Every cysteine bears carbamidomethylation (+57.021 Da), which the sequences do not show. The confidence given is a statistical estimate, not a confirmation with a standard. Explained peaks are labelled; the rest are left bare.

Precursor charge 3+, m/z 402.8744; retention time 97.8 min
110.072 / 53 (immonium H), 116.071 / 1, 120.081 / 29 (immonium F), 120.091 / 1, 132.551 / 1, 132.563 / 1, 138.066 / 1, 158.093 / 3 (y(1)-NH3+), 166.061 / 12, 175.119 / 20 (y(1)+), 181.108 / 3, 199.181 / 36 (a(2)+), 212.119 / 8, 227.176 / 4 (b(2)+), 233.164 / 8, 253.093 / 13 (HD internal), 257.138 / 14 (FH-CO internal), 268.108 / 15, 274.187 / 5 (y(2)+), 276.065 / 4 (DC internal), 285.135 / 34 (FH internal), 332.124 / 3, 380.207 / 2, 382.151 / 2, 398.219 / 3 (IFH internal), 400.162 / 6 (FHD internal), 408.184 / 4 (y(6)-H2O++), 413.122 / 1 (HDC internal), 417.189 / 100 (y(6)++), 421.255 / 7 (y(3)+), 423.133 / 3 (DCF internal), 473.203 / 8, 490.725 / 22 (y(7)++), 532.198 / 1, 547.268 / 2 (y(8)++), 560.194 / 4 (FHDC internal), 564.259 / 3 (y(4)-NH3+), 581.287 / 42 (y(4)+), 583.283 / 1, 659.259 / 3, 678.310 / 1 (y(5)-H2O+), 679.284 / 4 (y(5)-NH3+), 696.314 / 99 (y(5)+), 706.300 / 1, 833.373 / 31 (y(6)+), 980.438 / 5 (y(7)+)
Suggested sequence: LIFHDCFVR
Estimated confidence: highly likely
Alternative assignments: LLFHDCFVR [less likely]
Mods: only the fixed ones; Monoisotopic mass: 1205.6015 Da; Error: -0.1 ppm; Bond coverage: 8 of 8; Measured neutral mass: 1205.601 Da

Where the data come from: Proteins were proteolysed with trypsin. Analysis was carried out on Q Exactive.